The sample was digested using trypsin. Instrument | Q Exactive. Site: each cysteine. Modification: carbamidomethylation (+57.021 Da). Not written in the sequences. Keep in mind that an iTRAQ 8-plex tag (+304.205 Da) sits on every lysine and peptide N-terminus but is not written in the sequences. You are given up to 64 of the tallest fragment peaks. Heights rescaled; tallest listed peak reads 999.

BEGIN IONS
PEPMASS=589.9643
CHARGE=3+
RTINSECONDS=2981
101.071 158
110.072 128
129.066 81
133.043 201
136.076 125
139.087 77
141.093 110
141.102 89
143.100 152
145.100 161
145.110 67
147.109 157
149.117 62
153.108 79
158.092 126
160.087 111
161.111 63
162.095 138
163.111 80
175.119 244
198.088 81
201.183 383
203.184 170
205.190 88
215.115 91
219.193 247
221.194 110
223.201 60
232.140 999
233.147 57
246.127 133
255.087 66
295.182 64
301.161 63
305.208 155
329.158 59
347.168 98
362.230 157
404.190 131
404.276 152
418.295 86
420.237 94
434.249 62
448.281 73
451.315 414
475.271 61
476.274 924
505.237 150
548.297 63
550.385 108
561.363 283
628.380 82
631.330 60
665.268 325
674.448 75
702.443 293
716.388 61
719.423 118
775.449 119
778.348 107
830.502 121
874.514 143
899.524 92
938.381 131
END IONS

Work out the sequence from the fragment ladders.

The neutral mass of the precursor (m/z 589.9643, 3+) is 1766.871 Da.

y ions read from the C-terminal end; the starting point is water plus a proton (19.018):
y1 175.119: +156.101 = R
y2 232.140: +57.021 = G
y3 347.168: +115.028 = a mass that would fit D
y4 404.190: +57.022 = G
y5 505.237: +101.047 = T
y6 665.268: +160.031 = C(+57.02)
y7 778.348: +113.080 = L/I
y8 938.381: +160.033 = C(+57.02)
Remainder from the last y ion to MH+: 829.50 = an unassigned stretch

The b series is read from the N-terminus and starts from a proton (1.007):
b1 362.230: +361.223 = G with the terminal +304.21
b2 476.274: +114.044 = N
b4 702.443: +226.169 = a mass that would fit L/I + L/I
b5 830.502: +128.059 = Q

What the steps support is GN[226.169]QCLCTG[115.028]GR; they leave the rest open. Mass does not tell L from I, so L stands for either.

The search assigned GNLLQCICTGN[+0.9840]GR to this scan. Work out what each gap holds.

Gap 226.169 -> LL (226.168)
Gap 115.028 -> N[+0.9840] (115.027)
Calculated mass 1766.871 Da; observed 1766.871 Da.

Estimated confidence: 99%
Identified fragments: 101.071 imm(Q) | 133.043 imm(C(cam)) | 158.092 y1-NH3 | 175.119 y1 | 215.115 y2-NH3 | 232.140 y2 | 233.147 y2 iso1 | 329.158 y3-H2O | 347.168 y3 | 362.230 b1 | 404.190 y4 | 448.281 a2 | 476.274 b2 | 505.237 y5 | 561.363 a3 | 665.268 y6 | 674.448 a4 | 702.443 b4 | 778.348 y7 | 830.502 b5 | 938.381 y8